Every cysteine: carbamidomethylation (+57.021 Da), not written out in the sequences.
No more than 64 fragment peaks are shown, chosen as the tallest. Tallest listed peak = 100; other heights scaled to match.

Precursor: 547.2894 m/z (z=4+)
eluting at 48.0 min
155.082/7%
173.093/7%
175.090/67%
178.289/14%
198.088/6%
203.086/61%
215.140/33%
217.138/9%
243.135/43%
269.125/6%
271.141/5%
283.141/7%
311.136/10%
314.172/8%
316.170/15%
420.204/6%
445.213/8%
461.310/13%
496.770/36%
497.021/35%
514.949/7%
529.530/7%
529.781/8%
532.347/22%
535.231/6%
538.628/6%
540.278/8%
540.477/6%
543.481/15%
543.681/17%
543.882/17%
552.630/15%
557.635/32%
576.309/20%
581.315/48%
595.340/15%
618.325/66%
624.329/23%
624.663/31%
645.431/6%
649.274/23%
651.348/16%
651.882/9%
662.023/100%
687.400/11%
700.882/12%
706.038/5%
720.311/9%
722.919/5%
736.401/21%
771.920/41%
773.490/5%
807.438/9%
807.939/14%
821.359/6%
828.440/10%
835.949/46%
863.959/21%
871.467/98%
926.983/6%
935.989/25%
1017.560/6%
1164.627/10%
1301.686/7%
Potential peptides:
  AMIEAGAAAVHFEDQLASVKK	99%
Modified residues: none
Elemental formula: C96H156N26O30S
Calculated monoisotopic mass: 2185.1201 Da
Mass error: +3.8 ppm
Intensity explained: 72%
Bond coverage: 16 of 20
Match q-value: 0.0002
Observed mass: 2185.128 Da
Matched peaks: 175.090 -> a_2, 203.086 -> b_2, 215.140 -> int IE-CO, 243.135 -> int IE, 271.141 -> int AGAA, 314.172 -> int IEA, 316.170 -> b_3, 445.213 -> b_4, 461.310 -> y_4, 496.770 -> y_19 4+, 497.021 -> y_19 4+ M+1, 514.949 -> y_14 3+, 529.530 -> y_20 4+, 529.781 -> y_20 4+ M+1, 532.347 -> y_5, 538.628 -> y_15 3+, 557.635 -> y_16 3+, 581.315 -> y_17 3+, 624.329 -> y_18 3+, 624.663 -> y_18 3+ M+1, 645.431 -> y_6, 651.348 -> y_11 2+, 662.023 -> y_19 3+, 700.882 -> y_12 2+, 736.401 -> y_13 2+, 771.920 -> y_14 2+, 773.490 -> y_7, 807.438 -> y_15 2+, 807.939 -> y_15 2+ M+1, 835.949 -> y_16 2+, 871.467 -> y_17 2+, 926.983 -> y_18-H2O 2+, 935.989 -> y_18 2+, 1017.560 -> y_9, 1164.627 -> y_10, 1301.686 -> y_11
Likely interfering peptide: NVKPVHQMLHSVGLDALATANDMNR/5 at m/z 547.08, with 420.204 -> y_3, 535.231 -> y_4, 649.274 -> y_5, 720.311 -> y_6, 821.359 -> y_7

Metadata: Sample from Escherichia coli. Proteolysis was carried out with trypsin. The instrument in this experiment was Orbitrap Fusion Lumos; ions were fragmented by HCD.